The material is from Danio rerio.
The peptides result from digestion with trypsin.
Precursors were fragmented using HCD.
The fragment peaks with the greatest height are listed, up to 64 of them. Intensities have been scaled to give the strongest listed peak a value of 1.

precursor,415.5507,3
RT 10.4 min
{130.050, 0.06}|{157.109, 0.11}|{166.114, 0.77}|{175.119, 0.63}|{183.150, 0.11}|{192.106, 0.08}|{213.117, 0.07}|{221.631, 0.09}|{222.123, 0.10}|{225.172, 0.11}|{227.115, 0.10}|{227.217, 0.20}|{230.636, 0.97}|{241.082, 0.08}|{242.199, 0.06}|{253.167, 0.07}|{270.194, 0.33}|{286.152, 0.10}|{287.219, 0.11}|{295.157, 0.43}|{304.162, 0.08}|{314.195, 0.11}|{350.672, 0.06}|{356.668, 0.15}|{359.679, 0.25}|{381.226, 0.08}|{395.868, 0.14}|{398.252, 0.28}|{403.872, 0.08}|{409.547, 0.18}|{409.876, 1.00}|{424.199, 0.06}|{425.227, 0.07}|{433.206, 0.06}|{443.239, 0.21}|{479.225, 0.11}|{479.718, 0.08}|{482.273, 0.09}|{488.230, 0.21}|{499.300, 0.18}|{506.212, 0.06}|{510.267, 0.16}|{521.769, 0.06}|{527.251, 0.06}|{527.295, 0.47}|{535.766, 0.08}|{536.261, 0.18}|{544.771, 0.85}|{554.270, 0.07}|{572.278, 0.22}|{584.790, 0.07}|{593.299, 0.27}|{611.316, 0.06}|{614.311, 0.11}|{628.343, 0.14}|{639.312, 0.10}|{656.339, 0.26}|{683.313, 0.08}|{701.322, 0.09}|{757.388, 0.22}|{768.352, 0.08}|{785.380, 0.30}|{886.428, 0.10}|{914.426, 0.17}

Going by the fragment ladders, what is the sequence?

The precursor ion at m/z 415.5507 carries charge 3+, so its neutral mass is 1243.630 Da.

With a proton (1.007) as the starting point, the b ladder from the N-terminus reads:
b2 270.194: +269.187 = a gap that may be L/I + R (this step gives no order)
b3 398.252: +128.058 = Q
b4 527.295: +129.043 = E
b5 656.339: +129.044 = E
b6 785.380: +129.041 = E
b7 914.426: +129.046 = E
Interval from the last b ion to the full peptide (MH+ less H2O): 312.20 = tentatively R + R

The steps fix (269.187 Da)QEEEE(312.20 Da), where a mass stands for residues that they leave open.

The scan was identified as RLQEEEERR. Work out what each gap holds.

Gap 269.187 -> RL (269.185)
Gap 312.20 -> RR (312.202)
Its calculated mass is 1243.627 Da, and the precursor gives 1243.630.

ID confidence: 99%
Marked peaks: 409.88: precursor-NH3+++, 230.64: y3++, 544.77: y8++, 166.11: y2++, 175.12: y1, 527.30: b4, 295.16: y4++, 270.19: b2, 785.38: b6, 398.25: b3, 656.34: b5, 359.68: y5++, 572.28: y4-NH3, 757.39: a6, 488.23: y7++, 443.24: y3-NH3, 499.30: a4, 409.55: precursor-H2O+++, 536.26: y8-NH3++, 914.43: b7, 510.27: b4-NH3, 628.34: a5, 314.20: y2-NH3, 479.23: y7-H2O++, 157.11: y1-H2O, 222.12: y3-NH3++, 639.31: b5-NH3, 286.15: y4-H2O++, 886.43: a7, 221.63: y3-H2O++, 701.32: y5-NH3, 381.23: b3-NH3, 479.72: y7-NH3++, 768.35: b6-NH3, 535.77: b8++, 253.17: b2-NH3, 350.67: y5-H2O++, 242.20: a2, 424.20: y6++, 527.25: b8-NH3++